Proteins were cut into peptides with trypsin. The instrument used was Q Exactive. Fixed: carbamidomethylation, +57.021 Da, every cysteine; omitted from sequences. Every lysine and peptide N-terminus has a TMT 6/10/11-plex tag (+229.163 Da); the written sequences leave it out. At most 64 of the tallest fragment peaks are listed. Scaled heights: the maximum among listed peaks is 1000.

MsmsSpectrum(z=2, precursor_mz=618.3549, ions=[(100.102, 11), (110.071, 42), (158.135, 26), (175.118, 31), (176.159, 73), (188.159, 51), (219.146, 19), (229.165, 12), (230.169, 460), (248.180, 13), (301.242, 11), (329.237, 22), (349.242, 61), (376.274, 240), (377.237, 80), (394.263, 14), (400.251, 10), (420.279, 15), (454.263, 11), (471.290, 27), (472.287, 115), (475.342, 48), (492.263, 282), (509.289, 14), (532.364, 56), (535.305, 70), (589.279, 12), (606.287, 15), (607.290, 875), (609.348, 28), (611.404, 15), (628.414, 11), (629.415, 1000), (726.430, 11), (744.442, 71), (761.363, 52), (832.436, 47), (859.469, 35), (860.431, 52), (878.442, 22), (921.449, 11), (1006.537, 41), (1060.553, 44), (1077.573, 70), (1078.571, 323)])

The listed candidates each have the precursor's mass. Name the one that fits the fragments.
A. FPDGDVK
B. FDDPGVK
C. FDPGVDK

B: FDDPGVK. Match counts for b and y ions: 6 for A, 11 for B and 6 for C.

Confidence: 0.99
Fragment ions: y(1) 376.274, y(2) 475.342, y(3) 532.364, y(4) 629.415, y(5) 744.442, y(6) 859.469, b(1) 377.237, b(2) 492.263, b(3) 607.290, b(5) 761.363, b(6) 860.431, y(4)-H2O 611.404, y(5)-H2O 726.430, b(3)-H2O 589.279, a(1) 349.242, a(6) 832.436, p-H2O 2+ 609.348, tag ion 230.169